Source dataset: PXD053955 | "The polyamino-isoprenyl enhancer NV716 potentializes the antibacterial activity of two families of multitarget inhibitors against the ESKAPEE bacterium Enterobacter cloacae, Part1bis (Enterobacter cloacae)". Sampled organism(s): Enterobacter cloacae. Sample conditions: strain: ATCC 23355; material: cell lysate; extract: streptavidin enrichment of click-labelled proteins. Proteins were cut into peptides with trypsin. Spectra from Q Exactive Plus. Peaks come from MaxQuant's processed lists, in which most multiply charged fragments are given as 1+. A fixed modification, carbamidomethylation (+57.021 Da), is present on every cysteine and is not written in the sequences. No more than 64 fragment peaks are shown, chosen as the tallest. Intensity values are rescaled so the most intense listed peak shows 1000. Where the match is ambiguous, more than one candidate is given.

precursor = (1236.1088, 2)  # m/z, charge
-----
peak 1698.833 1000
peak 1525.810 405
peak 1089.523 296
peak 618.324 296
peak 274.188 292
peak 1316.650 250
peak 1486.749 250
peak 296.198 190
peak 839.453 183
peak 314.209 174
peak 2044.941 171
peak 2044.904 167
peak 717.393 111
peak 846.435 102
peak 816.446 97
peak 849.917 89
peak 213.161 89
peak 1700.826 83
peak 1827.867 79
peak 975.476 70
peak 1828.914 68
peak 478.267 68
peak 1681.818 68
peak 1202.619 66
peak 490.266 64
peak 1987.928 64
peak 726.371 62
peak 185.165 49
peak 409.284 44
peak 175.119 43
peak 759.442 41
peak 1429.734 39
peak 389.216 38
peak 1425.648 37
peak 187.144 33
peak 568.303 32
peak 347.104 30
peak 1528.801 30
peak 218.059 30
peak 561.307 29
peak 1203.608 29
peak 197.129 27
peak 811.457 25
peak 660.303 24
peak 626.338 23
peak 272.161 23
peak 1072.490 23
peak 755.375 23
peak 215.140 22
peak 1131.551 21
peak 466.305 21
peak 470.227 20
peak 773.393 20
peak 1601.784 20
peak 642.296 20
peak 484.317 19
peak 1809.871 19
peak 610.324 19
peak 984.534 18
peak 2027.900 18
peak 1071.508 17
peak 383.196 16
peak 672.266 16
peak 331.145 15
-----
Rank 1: VITIGCEPDGLNINEEVGATDVR (99%)
PTMs: only the fixed ones; Molecular formula: C103H171N29O39S; Monoisotopic mass: 2470.2010 Da; Mass error: +0.8 ppm; Matched intensity: 75%; Bond coverage: 21 of 22; Source protein: Phosphoglucosamine mutase (glmM, A0ABD0BQR3); Location: 201-223; Protein's organism: Enterobacter cloacae; Order not fixed by the main ion series: V1-I2
Explained peaks:
-----
peak 1698.833 1000 "y16"
peak 1525.810 405 "?"
peak 1089.523 296 "y10"
peak 618.324 296 "y6"
peak 274.188 292 "y2"
peak 1316.650 250 "y12"
peak 1486.749 250 "y14"
peak 296.198 190 "b3-H2O"
peak 839.453 183 "?"
peak 314.209 174 "b3"
peak 2044.941 171 "y19"
peak 2044.904 167 "?"
peak 717.393 111 "y7"
peak 846.435 102 "y8"
peak 816.446 97 "?"
peak 849.917 89 "y16++"
peak 213.161 89 "b2"
peak 1700.826 83 "?"
peak 1827.867 79 "y17"
peak 975.476 70 "y9"
peak 1828.914 68 "?"
peak 478.267 68 "?"
peak 1681.818 68 "y16-NH3"
peak 1202.619 66 "y11"
peak 490.266 64 "y4"
peak 1987.928 64 "y18"
peak 726.371 62 "?"
peak 185.165 49 "a2"
peak 409.284 44 "b4-H2O"
peak 175.119 43 "y1"
peak 759.442 41 "?"
peak 1429.734 39 "y13"
peak 389.216 38 "y3"
peak 1425.648 37 "?"
peak 187.144 33 "internal-IT-CO"
peak 568.303 32 "?"
peak 347.104 30 "internal-GCE"
peak 1528.801 30 "?"
peak 218.059 30 "internal-GC"
peak 561.307 29 "y5"
peak 1203.608 29 "?"
peak 197.129 27 "internal-IT-H2O"
peak 811.457 25 "?"
peak 660.303 24 "?"
peak 626.338 23 "b6-H2O"
peak 272.161 23 "internal-TIG"
peak 1072.490 23 "y10-NH3"
peak 755.375 23 "b7-H2O"
peak 215.140 22 "internal-IT"
peak 1131.551 21 "?"
peak 466.305 21 "b5-H2O"
peak 470.227 20 "?"
peak 773.393 20 "b7"
peak 1601.784 20 "y15"
peak 642.296 20 "?"
peak 484.317 19 "b5"
peak 1809.871 19 "y17-H2O"
peak 610.324 19 "internal-PDGLNI"
peak 984.534 18 "?"
peak 2027.900 18 "y19-NH3"
peak 1071.508 17 "y10-H2O"
peak 383.196 16 "internal-PDGL"
peak 672.266 16 "?"
peak 331.145 15 "internal-IGC"
-----